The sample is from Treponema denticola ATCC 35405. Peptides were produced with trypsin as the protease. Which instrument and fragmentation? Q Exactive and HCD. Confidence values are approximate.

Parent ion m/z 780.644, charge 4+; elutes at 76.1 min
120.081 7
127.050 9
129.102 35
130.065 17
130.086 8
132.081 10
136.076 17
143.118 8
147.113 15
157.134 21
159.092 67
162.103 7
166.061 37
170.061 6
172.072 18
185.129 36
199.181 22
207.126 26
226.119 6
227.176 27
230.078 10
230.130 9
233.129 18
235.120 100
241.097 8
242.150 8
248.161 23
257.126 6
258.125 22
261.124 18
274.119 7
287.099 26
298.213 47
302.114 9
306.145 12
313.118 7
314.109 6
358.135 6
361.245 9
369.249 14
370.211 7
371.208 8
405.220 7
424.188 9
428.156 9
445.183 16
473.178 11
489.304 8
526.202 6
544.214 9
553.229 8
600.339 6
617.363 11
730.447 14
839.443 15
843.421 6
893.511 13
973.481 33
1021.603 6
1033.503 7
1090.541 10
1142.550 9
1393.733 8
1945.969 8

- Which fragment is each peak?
  y1 +K = 147.113, y2 +T = 248.161, y3 +I = 361.245, y4 +Q = 489.304, y5 +Q = 617.363, y6 +I = 730.447, y7 +Y = 893.511, y8 +K = 1021.603, y12 = 1393.733, y14²⁺ +YE = 843.421, y16 +PY = 1945.969, y16²⁺ = 973.481, y18²⁺ +PH = 1090.541, b3 +GGG = 172.072, b4 +D = 287.099, b5 +W = 473.178, b6 +A = 544.214, y1-H2O = 129.102, y1-NH3 = 130.086, y5-NH3 = 600.339, y17-NH3²⁺ = 1033.503, b6-H2O = 526.202, a5 = 445.183, internal GGD = 230.078, internal ALI = 298.213, internal ALIA = 369.249, internal IQQ = 370.211, internal WAL = 371.208, internal PYY = 424.188, internal PYYE = 553.229, immonium Y = 136.076, immonium W = 159.092

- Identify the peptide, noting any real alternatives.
  GGGDWALIAVPHPYYEGAEDKYIQQITK [0.99]

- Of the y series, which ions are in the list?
  y1, y2, y3, y4, y5, y6, y7, y8, y12, y14, y16 and y18.